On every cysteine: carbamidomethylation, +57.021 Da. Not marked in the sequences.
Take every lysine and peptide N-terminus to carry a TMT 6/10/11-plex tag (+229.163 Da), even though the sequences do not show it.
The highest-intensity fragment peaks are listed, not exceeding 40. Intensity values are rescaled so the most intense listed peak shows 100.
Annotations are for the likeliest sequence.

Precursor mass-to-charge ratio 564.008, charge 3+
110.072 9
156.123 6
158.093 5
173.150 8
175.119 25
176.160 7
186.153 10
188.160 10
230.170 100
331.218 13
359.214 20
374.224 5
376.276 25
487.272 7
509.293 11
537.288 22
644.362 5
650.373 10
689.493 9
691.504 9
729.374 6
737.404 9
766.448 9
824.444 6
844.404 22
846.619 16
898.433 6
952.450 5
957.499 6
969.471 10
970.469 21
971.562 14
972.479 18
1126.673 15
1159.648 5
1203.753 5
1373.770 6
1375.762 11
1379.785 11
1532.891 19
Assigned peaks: y1 (376.276) | y3 (846.619) | y7 (1203.753) | b1 (359.214) | b2 (487.272) | b5 (729.374) | b6 (844.404) | a1 (331.218) | whole tag (230.170)
Best hit: EQGQGDLKK
Conf.: almost certain, 99%
Other possibilities: none
Modified residues: only the fixed ones
Formula: C65[13C]12H131N16[15N]3O22
Species: Homo sapiens
Measured neutral mass: 1689.002 Da
Residues whose order the peaks leave open: G3-G5, L7-K8

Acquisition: Derived from Homo sapiens. Sample conditions: material: secretome (cell culture supernatant). Digestion protease: trypsin. Spectra from Q Exactive.